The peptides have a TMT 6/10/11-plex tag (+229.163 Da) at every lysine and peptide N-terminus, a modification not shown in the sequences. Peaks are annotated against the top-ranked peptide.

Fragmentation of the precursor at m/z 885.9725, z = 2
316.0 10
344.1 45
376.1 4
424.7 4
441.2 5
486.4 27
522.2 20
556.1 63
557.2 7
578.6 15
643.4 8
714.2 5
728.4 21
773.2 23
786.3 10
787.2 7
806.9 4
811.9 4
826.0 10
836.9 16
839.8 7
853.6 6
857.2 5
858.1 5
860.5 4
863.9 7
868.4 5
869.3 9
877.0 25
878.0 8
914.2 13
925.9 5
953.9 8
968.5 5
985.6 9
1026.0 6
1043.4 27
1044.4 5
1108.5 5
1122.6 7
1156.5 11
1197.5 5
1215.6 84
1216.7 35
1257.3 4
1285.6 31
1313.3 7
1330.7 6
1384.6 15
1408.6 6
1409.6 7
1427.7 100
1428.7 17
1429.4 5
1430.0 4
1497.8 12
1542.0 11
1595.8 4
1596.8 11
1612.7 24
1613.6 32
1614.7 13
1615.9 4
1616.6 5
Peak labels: 486.4 -> y4, 728.4 -> y6 +LE, 985.6 -> y8 +QE, 1215.6 -> y10 +TE, 1330.7 -> y11 +D, 1427.7 -> y12 +P, 344.1 -> b1 +N, 441.2 -> b2 +P, 556.1 -> b3 +D, 786.3 -> b5 +TE, 1043.4 -> b7 +QE, 1156.5 -> b8 +L, 1285.6 -> b9 +E, 1384.6 -> b10 +V, 1497.8 -> b11 +L, 1596.8 -> b12 +V, 968.5 -> y8-17, 1197.5 -> y10-18, 316.0 -> a1, 877.0 -> p-18(2+), 557.2 -> b3 isotope, 787.2 -> b5 isotope, 1044.4 -> b7 isotope, 1216.7 -> y10 isotope, 1428.7 -> y12 isotope
Candidate: NPDTEQELEVLVR (almost certain)
Mods: only the fixed ones
Monoisotopic mass: 1769.9362 Da
Error: -3.3 ppm
Matched intensity: 63%
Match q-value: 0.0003
Source protein: Intermembrane lipid transfer protein VPS13D (VPS13D, Q5THJ4)
Protein positions: 3820-3832
Organism: Homo sapiens
Neutral mass: 1769.930 Da

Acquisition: Origin (species): Homo sapiens. Experimental condition: material: nuclear lysate; extract: streptavidin enrichment of biotin-tagged chromatin proteins. Protease for the digest: trypsin. Fragment spectra were generated by CID and measured on LTQ Orbitrap. Fragment masses are of low resolution, good to about 0.5 m/z.